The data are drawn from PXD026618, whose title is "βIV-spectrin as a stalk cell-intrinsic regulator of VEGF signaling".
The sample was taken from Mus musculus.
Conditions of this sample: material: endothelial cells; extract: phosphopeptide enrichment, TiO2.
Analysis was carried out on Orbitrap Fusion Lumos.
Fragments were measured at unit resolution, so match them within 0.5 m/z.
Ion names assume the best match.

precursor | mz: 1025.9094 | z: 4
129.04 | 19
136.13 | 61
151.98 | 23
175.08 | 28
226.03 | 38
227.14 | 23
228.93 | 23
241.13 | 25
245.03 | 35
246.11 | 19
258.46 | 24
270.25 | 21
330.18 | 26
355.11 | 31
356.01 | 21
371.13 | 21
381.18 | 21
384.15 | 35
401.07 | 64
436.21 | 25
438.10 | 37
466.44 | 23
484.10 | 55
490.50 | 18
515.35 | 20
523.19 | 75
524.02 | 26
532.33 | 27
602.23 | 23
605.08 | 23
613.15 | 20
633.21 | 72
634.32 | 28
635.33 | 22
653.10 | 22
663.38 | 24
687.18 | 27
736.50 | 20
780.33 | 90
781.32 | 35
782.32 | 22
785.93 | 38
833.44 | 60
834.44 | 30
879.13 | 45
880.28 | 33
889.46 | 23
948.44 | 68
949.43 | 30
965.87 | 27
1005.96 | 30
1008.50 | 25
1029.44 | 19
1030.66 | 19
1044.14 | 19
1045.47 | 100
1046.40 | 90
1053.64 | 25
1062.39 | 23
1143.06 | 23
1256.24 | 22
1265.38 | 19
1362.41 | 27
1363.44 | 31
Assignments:
175.08  y1
401.07  y3
532.33  y4
633.21  y5
780.33  y6
1008.50  y8
1265.38  y11
1362.41  y12
270.25  b2
613.15  b9^2
1045.47  b16^2
384.15  y3-17
1029.44  b8-98
515.35  b8-98^2
136.13  imm(Y)
634.32  y5 iso1
781.32  y6 iso1
Potential peptides:
1. LRS(ph)VS(ph)KS(ph)EPEDDIES(ph)PDYIEEPGAEEVFTMPER, 0.55
2. LRS(ph)VS(ph)KSEPEDDIES(ph)PDY(ph)IEEPGAEEVFTMPER, 0.20
3. LRS(ph)VSKS(ph)EPEDDIES(ph)PDY(ph)IEEPGAEEVFTMPER, 0.15
4. LRSVS(ph)KS(ph)EPEDDIES(ph)PDY(ph)IEEPGAEEVFTMPER, 0.05
The fragments leave the site open.
Protein: NHS-like protein 2 (Nhsl2, B1AXH1)
Position in protein: 832-864
Organism: Mus musculus